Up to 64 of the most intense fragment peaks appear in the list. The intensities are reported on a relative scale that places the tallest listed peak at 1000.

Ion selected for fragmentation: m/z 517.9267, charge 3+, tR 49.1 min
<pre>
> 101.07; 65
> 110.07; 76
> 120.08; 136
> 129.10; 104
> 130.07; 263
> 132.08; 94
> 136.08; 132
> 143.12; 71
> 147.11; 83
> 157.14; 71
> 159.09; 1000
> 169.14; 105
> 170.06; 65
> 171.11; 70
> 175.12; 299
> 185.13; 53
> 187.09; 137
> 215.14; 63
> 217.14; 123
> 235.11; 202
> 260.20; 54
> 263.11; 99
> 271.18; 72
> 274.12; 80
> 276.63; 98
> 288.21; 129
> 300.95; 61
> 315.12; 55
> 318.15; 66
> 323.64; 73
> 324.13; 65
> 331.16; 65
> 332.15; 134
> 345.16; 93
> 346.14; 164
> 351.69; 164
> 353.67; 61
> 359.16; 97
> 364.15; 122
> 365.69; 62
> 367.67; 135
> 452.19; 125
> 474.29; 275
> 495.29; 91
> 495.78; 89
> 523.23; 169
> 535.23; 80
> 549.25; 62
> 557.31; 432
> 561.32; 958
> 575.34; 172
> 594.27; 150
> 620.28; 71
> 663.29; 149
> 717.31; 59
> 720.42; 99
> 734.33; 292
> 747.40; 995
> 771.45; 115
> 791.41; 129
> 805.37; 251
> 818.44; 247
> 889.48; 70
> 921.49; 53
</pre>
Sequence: NPHGEQAAWSWLR (0.99)
Modified residues: none; Elemental formula: C70H98N22O19; Intensity explained: 59%; Species: Leuconostoc gelidum; Neutral mass: 1550.758 Da
Identified fragments: 175.12 -> y1, 288.21 -> y2, 474.29 -> y3, 561.32 -> y4, 747.40 -> y5, 818.44 -> y6, 889.48 -> y7, 535.23 -> b5, 663.29 -> b6, 332.15 -> b6²⁺, 734.33 -> b7, 367.67 -> b7²⁺, 805.37 -> b8, 271.18 -> y2-NH3, 365.69 -> y5-NH3²⁺, 331.16 -> b3-H2O, 323.64 -> b6-NH3²⁺, 717.31 -> b7-NH3, 359.16 -> b7-NH3²⁺, 274.12 -> internal-WS, 324.13 -> internal-HGE, 345.16 -> internal-AWS, 452.19 -> internal-HGEQ, 549.25 -> internal-PHGEQ, 620.28 -> internal-PHGEQA, 101.07 -> imm. Q, 110.07 -> imm. H, 159.09 -> imm. W

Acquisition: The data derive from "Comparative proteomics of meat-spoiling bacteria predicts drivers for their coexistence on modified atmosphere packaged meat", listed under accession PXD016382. Sample conditions: material: bacterial cells; medium: meat simulation medium; time: exponential growth phase. The proteins had been digested by trypsin. Instrument used: Q Exactive HF-X. Fragmentation used: HCD.